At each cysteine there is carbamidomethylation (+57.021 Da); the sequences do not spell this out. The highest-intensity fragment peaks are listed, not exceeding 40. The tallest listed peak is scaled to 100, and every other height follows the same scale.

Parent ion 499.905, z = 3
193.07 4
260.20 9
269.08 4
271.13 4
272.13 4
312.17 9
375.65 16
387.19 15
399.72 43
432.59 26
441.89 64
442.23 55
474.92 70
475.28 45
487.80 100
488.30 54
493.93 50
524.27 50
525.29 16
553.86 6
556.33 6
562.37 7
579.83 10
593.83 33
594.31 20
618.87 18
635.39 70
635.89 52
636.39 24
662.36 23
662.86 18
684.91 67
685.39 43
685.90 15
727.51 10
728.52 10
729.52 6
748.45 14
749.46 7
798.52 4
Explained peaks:
- 312.17: y3
- 562.37: y5
- 748.45: y6
- 487.80: y8++
- 556.33: y9++
- 387.19: b3
- 524.27: b4
- 375.65: b6++
- 593.83: b9++
- 475.28: b11+++
- 662.36: b10++ or y11-H2O++
- 493.93: prec-H2O+++
- 749.46: y6 iso1
Peptide call: RDDHPEWLHHVG (prob. 99%)
Share of listed intensity explained: 34%
Backbone bonds with an ion: 6 of 11
Protein match: Branched-chain-amino-acid aminotransferase (ilvE, A0A1E7YWG9)
Neutral mass: 1496.693 Da
Residues the ladder does not order: R1-D3, P5-E6, L8-H9, H10-V11

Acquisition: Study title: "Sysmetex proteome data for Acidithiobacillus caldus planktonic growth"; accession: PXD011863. The sample under study is from Acidithiobacillus caldus. The sample: material: planktonic cells. Digestion protease: trypsin. Acquisition instrument: LTQ Orbitrap Elite. Low-resolution MS/MS; allow 0.5 m/z on fragment masses.